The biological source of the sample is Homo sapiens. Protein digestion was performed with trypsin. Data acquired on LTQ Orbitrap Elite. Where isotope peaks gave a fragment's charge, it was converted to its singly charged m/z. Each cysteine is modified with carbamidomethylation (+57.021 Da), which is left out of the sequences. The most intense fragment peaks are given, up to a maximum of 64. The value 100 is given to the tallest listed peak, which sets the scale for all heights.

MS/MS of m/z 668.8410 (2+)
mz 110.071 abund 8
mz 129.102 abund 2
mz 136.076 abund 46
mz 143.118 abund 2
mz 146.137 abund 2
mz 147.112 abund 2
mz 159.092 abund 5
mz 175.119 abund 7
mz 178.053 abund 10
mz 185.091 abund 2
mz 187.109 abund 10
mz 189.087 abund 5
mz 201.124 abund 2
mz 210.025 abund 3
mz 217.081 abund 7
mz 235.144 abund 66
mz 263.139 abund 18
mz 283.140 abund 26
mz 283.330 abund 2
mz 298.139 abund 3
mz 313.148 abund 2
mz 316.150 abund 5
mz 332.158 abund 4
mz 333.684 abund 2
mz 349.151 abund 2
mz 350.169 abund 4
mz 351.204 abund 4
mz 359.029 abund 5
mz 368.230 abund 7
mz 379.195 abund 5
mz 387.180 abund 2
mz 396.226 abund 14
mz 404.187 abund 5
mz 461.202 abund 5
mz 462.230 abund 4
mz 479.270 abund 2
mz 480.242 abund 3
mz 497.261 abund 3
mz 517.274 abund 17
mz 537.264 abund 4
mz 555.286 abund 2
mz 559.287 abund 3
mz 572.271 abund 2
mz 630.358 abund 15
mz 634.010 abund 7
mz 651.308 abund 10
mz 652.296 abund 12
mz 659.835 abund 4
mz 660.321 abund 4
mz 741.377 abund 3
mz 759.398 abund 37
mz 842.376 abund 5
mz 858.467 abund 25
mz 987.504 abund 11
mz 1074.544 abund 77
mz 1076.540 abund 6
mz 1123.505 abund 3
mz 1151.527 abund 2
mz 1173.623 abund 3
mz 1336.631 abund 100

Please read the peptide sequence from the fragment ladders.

The precursor's neutral mass is 1335.667 Da, given m/z 668.8410 and charge 2+.

From the C-terminus, the y series, with water plus one proton (19.018) as its origin:
y1 175.119: +156.101 = R
y3 404.187: +229.068 = tentatively D + N, order unknown
y4 517.274: +113.087 = L/I
y5 630.358: +113.084 = L/I
y6 759.398: +129.040 = E
y7 858.467: +99.069 = V
y8 987.504: +129.037 = E
y9 1074.544: +87.040 = S
y10 1173.623: +99.079 = V
Mass difference, last y ion to MH+: 163.05 = Y

The b series goes from the N-terminus, and its starting value is a proton (1.007):
b2 263.139: +262.132 = tentatively V + Y, order unknown
b3 350.169: +87.030 = S

Putting the steps together: YVSEVELL[229.068]R. This is not a full sequence. Mass does not tell L from I, so L stands for either.

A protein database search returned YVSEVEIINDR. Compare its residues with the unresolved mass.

ND accounts for the 229.068 gap (calc. 229.070).
Whole peptide: calculated 1335.667 Da, measured 1335.667.

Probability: 99%
Labelled peaks: 1074.544 [y9]; 235.144 [a2]; 136.076 [imm Y]; 759.398 [y6]; 858.467 [y7]; 263.139 [b2]; 517.274 [y4]; 630.358 [y5]; 987.504 [y8]; 187.109 [VS internal]; 175.119 [y1]; 217.081 [SE internal]; 189.087 [SE-CO internal]; 316.150 [VSE internal]; 404.187 [y3]; 461.202 [b4-H2O]; 332.158 [b3-H2O]; 659.835 [precursor-H2O++]; 350.169 [b3]; 660.321 [precursor-NH3++]; 298.139 [VSE-H2O internal]; 1173.623 [y10]